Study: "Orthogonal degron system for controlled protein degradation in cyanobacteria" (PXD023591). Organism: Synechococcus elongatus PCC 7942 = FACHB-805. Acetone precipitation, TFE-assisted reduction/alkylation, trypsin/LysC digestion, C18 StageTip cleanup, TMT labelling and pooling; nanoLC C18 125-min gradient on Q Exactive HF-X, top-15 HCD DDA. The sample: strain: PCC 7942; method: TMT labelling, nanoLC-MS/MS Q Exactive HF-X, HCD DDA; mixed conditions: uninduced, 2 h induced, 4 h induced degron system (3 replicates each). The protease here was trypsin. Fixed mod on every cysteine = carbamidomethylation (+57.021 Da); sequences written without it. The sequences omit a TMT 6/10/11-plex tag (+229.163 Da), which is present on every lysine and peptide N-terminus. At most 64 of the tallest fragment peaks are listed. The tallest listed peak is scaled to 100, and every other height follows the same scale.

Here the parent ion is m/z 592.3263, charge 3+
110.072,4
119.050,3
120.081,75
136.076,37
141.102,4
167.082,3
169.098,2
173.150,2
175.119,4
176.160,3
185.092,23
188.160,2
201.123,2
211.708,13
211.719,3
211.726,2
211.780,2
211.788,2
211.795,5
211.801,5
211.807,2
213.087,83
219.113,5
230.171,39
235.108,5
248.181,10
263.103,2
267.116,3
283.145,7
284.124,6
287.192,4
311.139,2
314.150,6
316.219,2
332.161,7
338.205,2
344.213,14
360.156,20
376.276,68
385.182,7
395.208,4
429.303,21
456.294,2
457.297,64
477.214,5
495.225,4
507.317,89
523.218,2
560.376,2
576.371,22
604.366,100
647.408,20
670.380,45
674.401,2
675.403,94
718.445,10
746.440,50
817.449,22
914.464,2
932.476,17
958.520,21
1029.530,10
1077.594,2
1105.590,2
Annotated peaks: {"376.276": "y1", "507.317": "y2", "670.380": "y3", "817.449": "y4", "932.476": "y5", "1029.530": "y6", "287.192": "b1", "344.213": "b2", "457.297": "b3", "604.366": "b4", "675.403": "b5", "746.440": "b6", "958.520": "b8", "1105.590": "b9", "914.464": "y5-H2O", "316.219": "a2", "429.303": "a3", "576.371": "a4", "647.408": "a5", "718.445": "a6", "1077.594": "a9", "141.102": "internal AP-CO", "169.098": "internal AP", "185.092": "internal PD-CO", "213.087": "internal PD", "219.113": "internal FA", "235.108": "internal DF-CO", "263.103": "internal DF", "283.145": "internal FY-CO", "284.124": "internal APD", "311.139": "internal FY", "360.156": "internal PDF", "523.218": "internal PDFY", "120.081": "immonium F", "136.076": "immonium Y", "230.171": "cleaved tag"}
Assignment: GGLFAAPDFYMK
Confidence in the match: 99%
Lower-ranked matches: nothing close
Mods: only the fixed ones | Molecular formula: C79[13C]8H129N15[15N]2O20S | Calculated monoisotopic mass: 1773.9530 Da | Precursor mass error: +2.3 ppm | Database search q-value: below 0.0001 | Source protein: D-fructose 1,6-bisphosphatase class 2/sedoheptulose 1,7-bisphosphatase (Synpcc7942_0505, Q31QY2) | Residues: 122-133 | Organism: Synechococcus elongatus